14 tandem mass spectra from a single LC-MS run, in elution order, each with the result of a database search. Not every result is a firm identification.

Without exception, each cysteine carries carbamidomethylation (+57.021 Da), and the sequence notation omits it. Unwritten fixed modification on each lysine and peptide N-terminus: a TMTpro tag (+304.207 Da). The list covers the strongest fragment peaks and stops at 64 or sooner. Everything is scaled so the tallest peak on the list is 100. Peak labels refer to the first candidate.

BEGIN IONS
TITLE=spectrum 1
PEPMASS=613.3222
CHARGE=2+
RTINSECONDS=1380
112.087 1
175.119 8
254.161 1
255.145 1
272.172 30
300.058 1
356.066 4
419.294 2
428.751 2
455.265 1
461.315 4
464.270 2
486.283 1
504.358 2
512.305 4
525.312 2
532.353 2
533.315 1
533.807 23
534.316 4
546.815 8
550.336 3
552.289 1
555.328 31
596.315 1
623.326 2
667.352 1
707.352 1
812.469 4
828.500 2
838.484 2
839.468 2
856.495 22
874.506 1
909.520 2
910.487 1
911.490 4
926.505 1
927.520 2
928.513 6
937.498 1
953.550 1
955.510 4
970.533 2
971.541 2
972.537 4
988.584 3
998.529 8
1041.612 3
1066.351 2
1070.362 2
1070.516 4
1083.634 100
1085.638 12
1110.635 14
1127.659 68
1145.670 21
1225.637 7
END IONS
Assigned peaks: 112.087: immonium R-NH3, 175.119: y1, 254.161: y2-H2O, 255.145: y2-NH3, 272.172: y2, 428.751: b6-H3PO4++, 461.315: b1, 504.358: a2, 532.353: b2, 596.315: y6-H3PO4, 667.352: y7-H3PO4, 856.495: b6-H3PO4, 953.550: b7-H3PO4, 1225.637: prec
Best match: RAPGTS(+79.97)PR
Reliability: 95%
PTMs: phosphorylation on S6 | Elemental formula: C42[13C]7H86N15[15N]2O17P | Cleavages seen: 4 of 7

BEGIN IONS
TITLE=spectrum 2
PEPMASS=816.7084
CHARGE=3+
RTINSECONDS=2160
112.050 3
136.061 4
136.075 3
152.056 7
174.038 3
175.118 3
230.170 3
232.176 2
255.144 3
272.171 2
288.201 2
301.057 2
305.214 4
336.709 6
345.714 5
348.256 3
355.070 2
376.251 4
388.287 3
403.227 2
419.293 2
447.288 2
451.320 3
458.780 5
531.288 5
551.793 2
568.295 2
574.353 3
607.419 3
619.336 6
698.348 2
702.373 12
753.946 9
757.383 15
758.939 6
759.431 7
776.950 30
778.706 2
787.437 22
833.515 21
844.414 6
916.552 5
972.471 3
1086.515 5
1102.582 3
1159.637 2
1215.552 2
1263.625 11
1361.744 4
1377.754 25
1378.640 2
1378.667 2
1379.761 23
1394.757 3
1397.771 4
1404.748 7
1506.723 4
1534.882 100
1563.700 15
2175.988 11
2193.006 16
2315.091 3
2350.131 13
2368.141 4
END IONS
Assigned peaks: 136.075: immonium Y, 175.118: y1, 255.144: y2-NH3, 272.171: y2, 305.214: cleaved tag, 336.709: b4-H3PO4++, 531.288: y5, 568.295: b8-H3PO4++, 757.383: y7, 787.437: b5-H3PO4, 844.414: y8, 972.471: y9, 1086.515: y10, 1215.552: y11, 1378.667: b10-H3PO4, 1506.723: b11-H3PO4, 1563.700: y14
Best match: RAAS(+79.97)DGQYENQSPEATSPR
Reliability: 99%
PTMs: phosphorylation on S4 | Elemental formula: C91[13C]7H156N29[15N]2O40P | Cleavages seen: 9 of 18

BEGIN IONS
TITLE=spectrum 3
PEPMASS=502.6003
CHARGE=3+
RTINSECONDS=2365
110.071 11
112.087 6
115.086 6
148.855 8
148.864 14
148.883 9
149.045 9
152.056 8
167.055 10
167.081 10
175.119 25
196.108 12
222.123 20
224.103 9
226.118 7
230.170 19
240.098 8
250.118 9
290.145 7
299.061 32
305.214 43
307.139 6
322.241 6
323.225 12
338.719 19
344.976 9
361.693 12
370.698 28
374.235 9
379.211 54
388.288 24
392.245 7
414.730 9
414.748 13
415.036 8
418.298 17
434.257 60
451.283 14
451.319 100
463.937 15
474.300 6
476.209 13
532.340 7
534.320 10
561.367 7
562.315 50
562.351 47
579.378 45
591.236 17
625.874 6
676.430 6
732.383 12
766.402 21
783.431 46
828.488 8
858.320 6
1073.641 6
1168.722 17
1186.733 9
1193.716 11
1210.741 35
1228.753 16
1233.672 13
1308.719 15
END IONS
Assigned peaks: 305.214: cleaved tag, 338.719: y3++, 434.257: b1, 451.319: y1, 534.320: a2, 561.367: y2-H2O, 562.315: b2, 562.351: y2-NH3, 579.378: y2, 676.430: y3, 732.383: b4-H3PO4
Best match: EQTS(+79.97)PQK
Reliability: 80%
Other contenders: EQT(+79.97)SPQK (20%)

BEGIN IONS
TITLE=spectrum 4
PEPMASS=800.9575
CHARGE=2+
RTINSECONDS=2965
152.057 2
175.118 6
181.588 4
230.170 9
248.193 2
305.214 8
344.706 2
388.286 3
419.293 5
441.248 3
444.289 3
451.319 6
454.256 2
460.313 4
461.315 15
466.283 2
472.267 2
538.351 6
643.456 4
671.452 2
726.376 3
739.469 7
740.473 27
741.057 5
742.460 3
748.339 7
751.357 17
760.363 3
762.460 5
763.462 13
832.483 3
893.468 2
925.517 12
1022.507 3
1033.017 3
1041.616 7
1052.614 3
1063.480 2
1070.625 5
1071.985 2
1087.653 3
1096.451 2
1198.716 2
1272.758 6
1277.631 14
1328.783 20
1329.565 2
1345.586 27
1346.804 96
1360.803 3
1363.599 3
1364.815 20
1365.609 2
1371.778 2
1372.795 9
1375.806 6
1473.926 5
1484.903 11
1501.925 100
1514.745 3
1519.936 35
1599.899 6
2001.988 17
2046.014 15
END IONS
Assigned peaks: 305.214: cleaved tag, 451.319: y1, 461.315: b1, 538.351: y2, 643.456: a3, 671.452: b3, 740.473: b4-H3PO4, 763.462: y4, 832.483: y5-H3PO4, 1052.614: b7-H3PO4
Best match: RPLS(+79.97)PQSK
Reliability: 90%
PTMs: phosphorylation on S4 | Elemental formula: C55[13C]14H120N15[15N]4O21P | Cleavages seen: 5 of 7

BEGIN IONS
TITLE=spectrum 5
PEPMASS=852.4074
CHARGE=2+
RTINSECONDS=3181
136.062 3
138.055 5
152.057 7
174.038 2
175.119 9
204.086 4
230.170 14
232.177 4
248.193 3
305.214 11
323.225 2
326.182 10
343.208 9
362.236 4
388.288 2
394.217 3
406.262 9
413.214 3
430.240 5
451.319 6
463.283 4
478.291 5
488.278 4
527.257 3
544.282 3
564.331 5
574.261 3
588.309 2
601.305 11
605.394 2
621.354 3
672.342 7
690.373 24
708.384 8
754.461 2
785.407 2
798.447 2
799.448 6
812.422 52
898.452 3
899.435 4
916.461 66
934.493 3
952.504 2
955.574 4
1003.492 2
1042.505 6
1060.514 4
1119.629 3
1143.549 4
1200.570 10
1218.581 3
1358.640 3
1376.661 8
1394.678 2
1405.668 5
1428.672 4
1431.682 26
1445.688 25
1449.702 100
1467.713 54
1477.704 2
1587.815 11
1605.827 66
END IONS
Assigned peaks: 175.119: y1, 305.214: cleaved tag, 326.182: y3-NH3, 343.208: y3, 406.262: b1, 413.214: y4-NH3, 430.240: y4, 463.283: b2, 527.257: y5-NH3, 544.282: y5, 564.331: b3, 574.261: internal PFAGNS, 601.305: y6, 621.354: b4, 672.342: y7, 690.373: b5-H3PO4, 898.452: y9-H2O, 899.435: y9-NH3, 916.461: y9, 934.493: b7-H3PO4, 1042.505: y11-H3PO4, 1143.549: y12-H3PO4, 1200.570: y13-H3PO4
Best match: TGTGS(+79.97)PFAGNSPAR
Reliability: 99%
PTMs: phosphorylation on S5 | Elemental formula: C63[13C]7H112N19[15N]2O26P | Cleavages seen: 11 of 13

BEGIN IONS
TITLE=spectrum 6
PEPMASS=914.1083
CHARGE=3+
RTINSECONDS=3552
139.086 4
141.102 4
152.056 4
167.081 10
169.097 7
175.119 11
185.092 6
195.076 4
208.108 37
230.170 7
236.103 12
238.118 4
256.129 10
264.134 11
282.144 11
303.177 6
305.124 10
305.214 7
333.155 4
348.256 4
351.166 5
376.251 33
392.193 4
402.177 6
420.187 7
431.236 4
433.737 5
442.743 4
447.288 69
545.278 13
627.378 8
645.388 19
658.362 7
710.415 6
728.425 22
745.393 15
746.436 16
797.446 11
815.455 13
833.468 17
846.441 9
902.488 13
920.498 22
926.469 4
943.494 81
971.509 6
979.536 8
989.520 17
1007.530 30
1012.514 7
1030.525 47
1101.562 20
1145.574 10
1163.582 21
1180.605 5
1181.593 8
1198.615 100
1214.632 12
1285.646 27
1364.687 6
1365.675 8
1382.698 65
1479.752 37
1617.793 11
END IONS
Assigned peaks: 141.102: internal AP-CO, 167.081: internal PS-H2O, 169.097: internal AP, 175.119: y1, 185.092: internal PS, 238.118: internal SPA-H2O, 256.129: internal SPA, 264.134: internal PPS-H2O, 282.144: internal PPS, 303.177: y3, 305.214: cleaved tag, 348.256: a1, 376.251: b1, 431.236: y4, 447.288: b2, 545.278: y5, 627.378: b4-H2O, 645.388: b4, 658.362: y6, 728.425: b5-H2O, 745.393: y7, 746.436: b5, 815.455: b6-H2O, 833.468: b6, 846.441: y8, 902.488: b7-H2O, 920.498: b7, 926.469: y9-NH3, 943.494: y9, 979.536: a8, 989.520: b8-H2O, 1007.530: b8, 1012.514: y10-H2O, 1030.525: y10, 1101.562: y11, 1163.582: b10-H3PO4, 1180.605: y12-H2O, 1181.593: y12-NH3, 1198.615: y12, 1285.646: y13, 1364.687: y14-H2O, 1365.675: y14-NH3, 1382.698: y14, 1479.752: y15
Best match: AAPTTSSSSS(+79.97)PPSPASPTSLNQGAR
Reliability: 90%
Other contenders: AAPTTSSSS(+79.97)SPPSPASPTSLNQGAR (10%)
PTMs: phosphorylation on S10 | Elemental formula: C104[13C]7H184N31[15N]2O45P | Cleavages seen: 21 of 24

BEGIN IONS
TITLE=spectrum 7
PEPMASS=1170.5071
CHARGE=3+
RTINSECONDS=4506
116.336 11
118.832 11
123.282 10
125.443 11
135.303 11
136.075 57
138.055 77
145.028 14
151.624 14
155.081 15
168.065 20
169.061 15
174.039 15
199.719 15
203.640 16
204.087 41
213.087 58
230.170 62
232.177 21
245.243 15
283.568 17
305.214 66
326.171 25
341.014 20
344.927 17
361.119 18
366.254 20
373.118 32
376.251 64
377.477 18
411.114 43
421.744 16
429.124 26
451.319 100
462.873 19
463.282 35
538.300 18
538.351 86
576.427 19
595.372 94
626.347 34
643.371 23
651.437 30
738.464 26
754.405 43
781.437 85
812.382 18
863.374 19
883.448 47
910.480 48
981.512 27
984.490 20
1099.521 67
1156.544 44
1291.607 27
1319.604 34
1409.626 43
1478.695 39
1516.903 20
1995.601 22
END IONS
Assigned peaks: 136.075: immonium Y, 213.087: internal PD, 305.214: cleaved tag, 326.171: internal PDL, 373.118: internal CPD, 376.251: b1, 451.319: y1, 463.282: b2, 538.351: y2, 595.372: y3, 626.347: b3, 754.405: b4, 781.437: y5, 883.448: b5, 910.480: y6, 981.512: y7, 984.490: b6, 1099.521: b7, 1156.544: b8, 1291.607: a9, 1319.604: b9, 1478.695: y12-H3PO4
Best match: ASYQETDGYCPDLEPSDS(+79.97)EAEGEGSK
Reliability: 50%
Other contenders: ASYQETDGYCPDLEPS(+79.97)DSEAEGEGSK (45%)

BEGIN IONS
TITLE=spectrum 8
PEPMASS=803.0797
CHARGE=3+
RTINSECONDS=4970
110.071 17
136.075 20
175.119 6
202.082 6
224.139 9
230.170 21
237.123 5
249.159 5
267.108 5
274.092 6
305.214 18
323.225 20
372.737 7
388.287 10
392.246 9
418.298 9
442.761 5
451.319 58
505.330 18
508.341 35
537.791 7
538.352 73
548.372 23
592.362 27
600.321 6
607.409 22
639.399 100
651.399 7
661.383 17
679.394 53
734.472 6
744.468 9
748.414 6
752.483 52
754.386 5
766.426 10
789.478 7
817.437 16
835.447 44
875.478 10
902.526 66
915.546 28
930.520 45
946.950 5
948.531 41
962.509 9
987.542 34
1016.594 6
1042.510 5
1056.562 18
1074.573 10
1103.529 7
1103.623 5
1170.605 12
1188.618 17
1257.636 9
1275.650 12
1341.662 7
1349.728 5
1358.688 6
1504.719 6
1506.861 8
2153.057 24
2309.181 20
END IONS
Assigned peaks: 136.075: immonium Y, 202.082: internal SN, 305.214: cleaved tag, 392.246: b1, 451.319: y1, 505.330: b2, 538.352: y2, 592.362: b3, 639.399: y3, 651.399: a4, 661.383: b4-H2O, 679.394: b4, 734.472: y4-H2O, 748.414: b5-H2O, 752.483: y4, 766.426: b5, 835.447: b6-H3PO4, 915.546: y5, 948.531: b7-H3PO4, 1016.594: y6, 1103.529: b8, 1103.623: y7
Best match: SLSSSS(+79.97)IGSNSTYLTSK
Reliability: 95%
PTMs: phosphorylation on S6 | Elemental formula: C87[13C]14H170N21[15N]4O39P | Cleavages seen: 13 of 16

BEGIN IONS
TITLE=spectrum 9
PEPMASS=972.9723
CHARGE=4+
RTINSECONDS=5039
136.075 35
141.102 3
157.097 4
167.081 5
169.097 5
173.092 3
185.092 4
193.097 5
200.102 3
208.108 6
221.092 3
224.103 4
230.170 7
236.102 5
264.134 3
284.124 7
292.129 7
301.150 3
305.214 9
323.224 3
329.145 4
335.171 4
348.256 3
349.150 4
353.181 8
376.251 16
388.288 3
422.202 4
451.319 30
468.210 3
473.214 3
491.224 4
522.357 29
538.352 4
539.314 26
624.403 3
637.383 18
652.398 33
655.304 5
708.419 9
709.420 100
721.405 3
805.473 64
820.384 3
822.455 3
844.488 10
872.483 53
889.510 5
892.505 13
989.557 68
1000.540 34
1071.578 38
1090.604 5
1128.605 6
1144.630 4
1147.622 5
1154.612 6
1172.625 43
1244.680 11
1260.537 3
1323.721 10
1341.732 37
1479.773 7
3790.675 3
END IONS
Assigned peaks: 136.075: immonium Y, 141.102: internal PA-CO, 157.097: internal PS-CO, 167.081: internal PS-H2O, 169.097: internal PA, 173.092: internal AT, 185.092: internal PS, 193.097: internal GY-CO, 200.102: internal QA, 221.092: internal GY, 264.134: internal YQ-CO, 284.124: internal PAD, 292.129: internal YQ, 301.150: internal QAT, 305.214: cleaved tag, 329.145: internal PSGS, 348.256: a1, 349.150: internal GYQ, 353.181: internal PPGT, 376.251: b1, 451.319: y1, 468.210: internal PSPAD, 522.357: y2, 539.314: b2, 624.403: a3, 637.383: y3, 652.398: b3, 708.419: y4, 709.420: b4, 805.473: y5, 844.488: a5, 872.483: b5, 892.505: y6, 989.557: y7, 1000.540: b6, 1071.578: b7, 1090.604: y8, 1144.630: a8, 1147.622: y9, 1154.612: b8-H2O, 1172.625: b8, 1244.680: y10, 1323.721: y11-H2O, 1341.732: y11
Best match: AYLGYQATPSGSSGSLSTSSSSS(+79.97)PPGTPSPADAK
Reliability: 20%
Other contenders: AYLGYQATPSGS(+79.97)SGSLSTSSSSSPPGTPSPADAK (10%); AYLGYQATPSGSSGS(+79.97)LSTSSSSSPPGTPSPADAK (10%); AYLGYQATPS(+79.97)GSSGSLSTSSSSSPPGTPSPADAK (10%); none of these (50%)

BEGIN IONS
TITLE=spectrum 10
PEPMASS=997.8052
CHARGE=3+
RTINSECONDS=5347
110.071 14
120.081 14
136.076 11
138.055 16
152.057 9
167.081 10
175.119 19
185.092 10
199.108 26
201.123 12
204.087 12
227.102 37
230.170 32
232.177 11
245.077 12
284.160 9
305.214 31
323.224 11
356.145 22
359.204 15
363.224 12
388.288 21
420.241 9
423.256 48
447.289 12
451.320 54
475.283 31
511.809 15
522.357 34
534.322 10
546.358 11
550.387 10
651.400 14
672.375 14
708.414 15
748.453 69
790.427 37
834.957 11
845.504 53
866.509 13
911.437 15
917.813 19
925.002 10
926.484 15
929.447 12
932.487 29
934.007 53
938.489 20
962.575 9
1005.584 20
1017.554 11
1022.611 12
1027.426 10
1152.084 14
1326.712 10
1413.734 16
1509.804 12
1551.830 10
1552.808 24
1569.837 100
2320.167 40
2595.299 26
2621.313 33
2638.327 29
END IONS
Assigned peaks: 136.076: immonium Y, 175.119: y1, 305.214: cleaved tag, 359.204: y3, 363.224: y6++, 475.283: b2-H3PO4, 511.809: y9++, 672.375: y12++, 708.414: y6-NH3, 834.957: y15++, 925.002: y17-H2O++, 934.007: y17++, 1005.584: y9-NH3, 1022.611: y9, 1027.426: b6-H3PO4, 1326.712: y12-NH3, 1551.830: y14-H2O, 1552.808: y14-NH3, 1569.837: y14
Best match: TS(+79.97)PCQS(+79.97)PTVPEYSAPSLPIRPSR
Reliability: 65%
Other contenders: T(+79.97)SPCQS(+79.97)PTVPEYSAPSLPIRPSR (20%)

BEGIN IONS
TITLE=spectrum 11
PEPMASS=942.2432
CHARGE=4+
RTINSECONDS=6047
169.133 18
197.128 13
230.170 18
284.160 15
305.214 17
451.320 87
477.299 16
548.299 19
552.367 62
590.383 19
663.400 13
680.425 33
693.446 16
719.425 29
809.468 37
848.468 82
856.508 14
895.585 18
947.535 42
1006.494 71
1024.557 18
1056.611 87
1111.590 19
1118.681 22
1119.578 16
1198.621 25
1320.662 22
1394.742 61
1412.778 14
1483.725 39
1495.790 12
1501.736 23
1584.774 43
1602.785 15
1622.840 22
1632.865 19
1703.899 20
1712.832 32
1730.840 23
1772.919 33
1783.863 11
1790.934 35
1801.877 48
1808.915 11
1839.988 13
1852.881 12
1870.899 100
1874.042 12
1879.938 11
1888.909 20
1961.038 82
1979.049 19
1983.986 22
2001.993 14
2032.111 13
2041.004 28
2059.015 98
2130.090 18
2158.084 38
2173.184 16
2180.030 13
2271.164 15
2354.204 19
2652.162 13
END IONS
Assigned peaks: 169.133: internal PV-CO, 197.128: internal PV, 284.160: internal PVS, 305.214: cleaved tag, 451.320: y1, 548.299: b3, 552.367: y2, 663.400: y3-NH3, 680.425: y3, 809.468: y4, 1024.557: y6, 1056.611: b8-H3PO4, 1111.590: y7, 1198.621: y8, 1320.662: b10-H2O, 1394.742: y10, 1483.725: b11-H2O, 1495.790: y11, 1501.736: b11, 1584.774: b12-H2O, 1602.785: b12, 1632.865: b13-H3PO4, 1703.899: b14-H3PO4, 1712.832: b13-H2O, 1730.840: b13, 1783.863: b14-H2O, 1790.934: b15-H3PO4, 1801.877: b14, 1870.899: b15-H2O, 1888.909: b15, 1961.038: b17-H3PO4, 1983.986: b16-H2O, 2001.993: b16, 2041.004: b17-H2O, 2059.015: b17, 2130.090: a18, 2158.084: b18, 2173.184: b19-H3PO4, 2271.164: b19, 2354.204: b20-H2O
Best match: GADILRGS(+79.97)PSYTQASLGVLTPVSSSQEQTK
Reliability: 95%
PTMs: phosphorylation on S8 | Elemental formula: C147[13C]14H268N39[15N]4O57P | Cleavages seen: 18 of 29

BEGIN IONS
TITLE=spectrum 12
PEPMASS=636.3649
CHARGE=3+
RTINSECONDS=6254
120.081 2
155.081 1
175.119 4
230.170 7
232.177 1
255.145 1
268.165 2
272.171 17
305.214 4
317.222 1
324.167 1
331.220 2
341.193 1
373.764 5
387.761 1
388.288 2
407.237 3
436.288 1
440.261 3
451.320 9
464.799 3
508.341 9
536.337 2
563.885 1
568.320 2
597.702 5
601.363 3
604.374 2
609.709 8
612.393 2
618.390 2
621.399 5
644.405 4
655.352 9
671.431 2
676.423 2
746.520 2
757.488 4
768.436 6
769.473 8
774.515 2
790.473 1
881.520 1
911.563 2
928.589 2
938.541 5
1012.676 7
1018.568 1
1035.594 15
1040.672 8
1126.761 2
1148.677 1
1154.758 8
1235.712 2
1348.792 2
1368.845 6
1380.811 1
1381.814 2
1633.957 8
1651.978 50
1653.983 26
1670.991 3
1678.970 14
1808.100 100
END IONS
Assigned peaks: 175.119: y1, 255.145: y2-NH3, 268.165: internal LPG, 272.171: y2, 305.214: cleaved tag, 331.220: b3++, 341.193: y3-H3PO4, 387.761: b4++, 436.288: b5++, 440.261: y4-H3PO4, 464.799: b6++, 568.320: y5-H3PO4, 612.393: b9-H2O++, 621.399: b9++, 644.405: b3-NH3, 655.352: y6-H3PO4, 676.423: b10-H2O++, 746.520: a4, 757.488: b4-NH3, 768.436: y7-H3PO4, 769.473: b12-H3PO4++, 774.515: b4, 881.520: y8-H3PO4, 911.563: b6-NH3, 928.589: b6, 938.541: y9-H3PO4, 1035.594: y10-H3PO4, 1126.761: a8, 1148.677: y11-H3PO4, 1154.758: b8, 1235.712: y12-H3PO4, 1348.792: y13-H3PO4
Best match: RLSLPGLLSQVS(+79.97)PR
Reliability: 95%
PTMs: phosphorylation on S12 | Elemental formula: C75[13C]7H145N22[15N]2O25P | Cleavages seen: 8 of 13

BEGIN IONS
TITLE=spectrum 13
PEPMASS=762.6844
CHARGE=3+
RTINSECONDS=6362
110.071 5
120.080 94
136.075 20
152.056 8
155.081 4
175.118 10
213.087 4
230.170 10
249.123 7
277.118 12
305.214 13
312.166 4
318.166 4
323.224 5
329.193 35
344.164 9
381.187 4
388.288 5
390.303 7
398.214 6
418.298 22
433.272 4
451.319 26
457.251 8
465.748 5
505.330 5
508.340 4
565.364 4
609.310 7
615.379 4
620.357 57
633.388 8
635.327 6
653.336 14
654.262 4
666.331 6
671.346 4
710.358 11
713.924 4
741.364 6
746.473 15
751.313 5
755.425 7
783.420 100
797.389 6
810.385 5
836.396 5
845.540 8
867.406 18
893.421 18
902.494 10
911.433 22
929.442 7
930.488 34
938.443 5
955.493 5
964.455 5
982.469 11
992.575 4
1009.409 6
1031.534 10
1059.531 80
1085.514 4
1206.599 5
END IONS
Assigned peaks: 120.080: immonium F, 136.075: immonium Y, 155.081: internal GP, 175.118: y1, 249.123: internal FE-CO, 277.118: internal FE, 305.214: cleaved tag, 312.166: y3-NH3, 329.193: y3, 390.303: a1, 398.214: y4-H3PO4, 418.298: b1, 505.330: b2, 620.357: b3, 653.336: y7-H3PO4, 654.262: y6, 710.358: y8-H3PO4, 751.313: y7, 755.425: a4, 783.420: b4, 797.389: y9-H3PO4, 902.494: a5, 911.433: y11-H3PO4, 930.488: b5, 982.469: y12-H3PO4, 1009.409: y11, 1031.534: a6, 1059.531: b6, 1206.599: b7
Best match: ISDYFEFAGGSGPGTS(+79.97)PGR
Reliability: 98%
PTMs: phosphorylation on S16 | Elemental formula: C92[13C]7H146N23[15N]2O35P | Cleavages seen: 12 of 18

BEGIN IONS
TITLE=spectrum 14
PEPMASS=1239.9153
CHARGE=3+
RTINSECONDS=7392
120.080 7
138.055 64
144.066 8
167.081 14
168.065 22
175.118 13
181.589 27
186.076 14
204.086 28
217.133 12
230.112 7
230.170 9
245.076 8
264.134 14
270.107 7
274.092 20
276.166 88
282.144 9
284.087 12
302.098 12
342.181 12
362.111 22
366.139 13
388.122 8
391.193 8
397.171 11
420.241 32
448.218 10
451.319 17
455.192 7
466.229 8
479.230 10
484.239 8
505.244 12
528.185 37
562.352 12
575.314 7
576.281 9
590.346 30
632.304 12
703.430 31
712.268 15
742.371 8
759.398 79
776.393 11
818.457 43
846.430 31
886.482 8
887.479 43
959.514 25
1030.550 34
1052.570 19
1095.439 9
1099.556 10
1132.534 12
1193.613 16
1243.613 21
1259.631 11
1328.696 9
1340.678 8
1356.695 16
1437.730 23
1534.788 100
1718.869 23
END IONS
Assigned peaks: 120.080: immonium F, 175.118: y1, 264.134: internal PPS-H2O, 276.166: y2, 282.144: internal PPS, 342.181: internal PPF, 362.111: internal PS(+79.97)P, 391.193: y3, 420.241: b1, 479.230: internal PFYA, 484.239: internal PGTLD, 505.244: internal PPFY, 562.352: a3, 576.281: internal PPFYA, 590.346: b3, 703.430: b4, 742.371: y7-NH3, 759.398: y7, 818.457: b5, 846.430: y8, 887.479: b6-H3PO4, 959.514: y9, 1030.550: y10, 1099.556: b8-H3PO4, 1132.534: y21++, 1193.613: y11, 1243.613: b10-H3PO4, 1340.678: y12, 1356.695: b11-H3PO4, 1437.730: y13, 1534.788: y14, 1718.869: y16
Best match: DGLLDS(+79.97)PDSGLPPSPS(+79.97)PSPPFYALSPGTLDTR
Reliability: 60%
Other contenders: DGLLDS(+79.97)PDSGLPPS(+79.97)PSPSPPFYALSPGTLDTR (30%); DGLLDS(+79.97)PDSGLPPSPSPS(+79.97)PPFYALSPGTLDTR (5%)

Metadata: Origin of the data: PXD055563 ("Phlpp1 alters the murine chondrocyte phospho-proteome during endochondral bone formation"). The sample originates from Mus musculus. The study asks whether the phosphatases Phlpp1 and Phlpp2 regulate endochondral ossification and how their loss changes chondrocyte signaling. Chondrocytes from wild type, Phlpp1-/-, Phlpp2-/- and Phlpp1/2 double knockout mice were profiled by TMTpro-multiplexed total and phospho-proteomics, alongside transcriptomics. Recorded for this sample: material: chondrocytes; extract: phosphopeptide enriched (Fe-NTA); fraction: 04. Proteolytic enzyme: trypsin. Instrument = Orbitrap Fusion Lumos.